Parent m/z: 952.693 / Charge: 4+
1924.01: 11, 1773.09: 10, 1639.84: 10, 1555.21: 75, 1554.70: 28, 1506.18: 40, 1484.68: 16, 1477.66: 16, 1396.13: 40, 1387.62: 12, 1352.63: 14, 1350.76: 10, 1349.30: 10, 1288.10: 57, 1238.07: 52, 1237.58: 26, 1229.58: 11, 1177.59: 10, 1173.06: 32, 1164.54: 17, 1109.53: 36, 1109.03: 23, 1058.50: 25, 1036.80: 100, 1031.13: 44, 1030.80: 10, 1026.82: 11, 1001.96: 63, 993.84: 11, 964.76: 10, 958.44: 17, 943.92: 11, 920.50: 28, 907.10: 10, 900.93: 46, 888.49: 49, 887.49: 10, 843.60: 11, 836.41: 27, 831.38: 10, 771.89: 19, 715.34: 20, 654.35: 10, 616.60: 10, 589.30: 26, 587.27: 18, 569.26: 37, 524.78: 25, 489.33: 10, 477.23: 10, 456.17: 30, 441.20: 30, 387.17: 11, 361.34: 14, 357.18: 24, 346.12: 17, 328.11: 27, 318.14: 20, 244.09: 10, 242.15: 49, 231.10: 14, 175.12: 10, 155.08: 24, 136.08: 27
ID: IQDETIPGYSETEQTISDEEIHDEPEERPAPPR
Confidence in the match: confident, 99%
Mods: none
Theoretical neutral mass: 3806.7395 Da
Explained intensity: 74%
Cleavages seen: 22 of 32
Protein: Microtubule-associated protein 1A (MAP1A, P78559)
Residues: 735-767
Protein's organism: Homo sapiens
Measured neutral mass: 3806.743 Da
Fragment assignments: y1 (175.12); y9(2+) (524.78); y10 (1177.59); y10(2+) (589.30); y12(2+) (715.34); y12(3+) (477.23); y13(2+) (771.89); y14(2+) (836.41); y15(2+) (900.93); y16(2+) (958.44); y17(2+) (1001.96); y18(2+) (1058.50); y19(2+) (1109.03); y20(2+) (1173.06); y21(2+) (1237.58); y22(2+) (1288.10); y23(2+) (1352.63); y24(2+) (1396.13); y25(2+) (1477.66); y26(2+) (1506.18); y27(2+) (1554.70); y27(3+) (1036.80); b2 (242.15); b3 (357.18); b5 (587.27); y20-NH3(2+) (1164.54); y24-NH3(2+) (1387.62); b5-H2O (569.26); internal-PG (155.08); internal-ET (231.10); internal-QD (244.09); internal-PGY (318.14); internal-DET-H2O (328.11); internal-DET (346.12); Imm-Y (136.08); y19(2+) iso1 (1109.53); y21(2+) iso1 (1238.07); y27(2+) iso1 (1555.21)

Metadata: Origin (species): Homo sapiens. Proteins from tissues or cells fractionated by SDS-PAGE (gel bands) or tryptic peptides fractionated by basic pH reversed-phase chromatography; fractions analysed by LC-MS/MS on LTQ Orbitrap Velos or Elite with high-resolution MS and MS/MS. Recorded for this sample: clinical group: histologically normal; time: adult; material: frontal cortex; extract: basic reversed-phase peptide fractionation; method: basic reversed-phase fractionation, LTQ Orbitrap Elite; fraction: 06. Frag. method: HCD.